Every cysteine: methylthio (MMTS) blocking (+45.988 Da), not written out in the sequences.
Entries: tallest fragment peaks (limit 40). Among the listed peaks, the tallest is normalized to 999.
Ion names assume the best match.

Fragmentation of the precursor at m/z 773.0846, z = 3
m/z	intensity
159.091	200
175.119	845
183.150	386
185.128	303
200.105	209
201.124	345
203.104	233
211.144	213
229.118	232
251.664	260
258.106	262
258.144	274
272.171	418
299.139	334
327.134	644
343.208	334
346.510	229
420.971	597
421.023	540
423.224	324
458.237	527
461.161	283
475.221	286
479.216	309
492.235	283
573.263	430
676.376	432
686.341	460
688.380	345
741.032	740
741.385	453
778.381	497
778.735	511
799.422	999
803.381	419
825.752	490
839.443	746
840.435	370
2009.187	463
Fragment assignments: 175.119 -> y1 +R; 272.171 -> y2 +P; 343.208 -> y3 +A; 458.237 -> y4 +D; 573.263 -> y5 +D; 686.341 -> y6 +I; 799.422 -> y7 +L; 327.134 -> b2 +YY; 299.139 -> a2
Ranked matches:
1. YYILPDSLPLETLLIDDAPR (probable)
PTMs: none
Error: +2.9 ppm
Explained intensity: 31%
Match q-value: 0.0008
Protein: Small nuclear ribonucleoprotein Sm D1 (LOC103515045, A0A1S3DCH9)
Residues the ladder does not order: I3-L13

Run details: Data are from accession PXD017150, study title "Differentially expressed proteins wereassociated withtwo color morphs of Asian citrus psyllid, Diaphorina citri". Sampled organism(s): Diaphorina citri. Digestion protease: trypsin. Instrument of acquisition: Q Exactive.